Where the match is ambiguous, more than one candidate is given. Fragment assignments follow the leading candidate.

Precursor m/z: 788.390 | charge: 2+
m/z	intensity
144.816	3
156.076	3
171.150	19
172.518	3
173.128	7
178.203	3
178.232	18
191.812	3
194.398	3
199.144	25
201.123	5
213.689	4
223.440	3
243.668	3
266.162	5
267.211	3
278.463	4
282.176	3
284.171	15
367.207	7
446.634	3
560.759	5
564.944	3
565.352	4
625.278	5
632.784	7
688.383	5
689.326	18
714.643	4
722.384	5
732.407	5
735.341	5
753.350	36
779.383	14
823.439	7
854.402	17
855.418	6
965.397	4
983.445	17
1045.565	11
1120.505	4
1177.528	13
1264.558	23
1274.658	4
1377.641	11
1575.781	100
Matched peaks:
* 284.171 = y2
* 753.350 = y7
* 854.402 = y8
* 983.445 = y9
* 1120.505 = y10
* 560.759 = y10²⁺
* 1177.528 = y11
* 1264.558 = y12
* 632.784 = y12²⁺
* 1377.641 = y13
* 689.326 = y13²⁺
* 199.144 = b2
* 722.384 = b7
* 823.439 = b8
* 266.162 = y2-H2O
* 735.341 = y7-H2O
* 171.150 = a2
* 779.383 = p-H2O²⁺
* 1575.781 = p
* 173.128 = internal LS-CO
* 201.123 = internal LS
Best hit: VVLSGHETPGEGEHK (confident)
Mods: none
Monoisotopic mass: 1574.7689 Da
Backbone bonds with an ion: 8 of 14
Source protein: 5'-3' exoribonuclease 1 (LOC113502334, A0A7E5WHN5)
Protein's organism: Trichoplusia ni

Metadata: The study covers Spodoptera frugiperda and Trichoplusia ni. enzyme=trypsin. Fragments with a clear isotope pattern were recalculated as singly charged ions.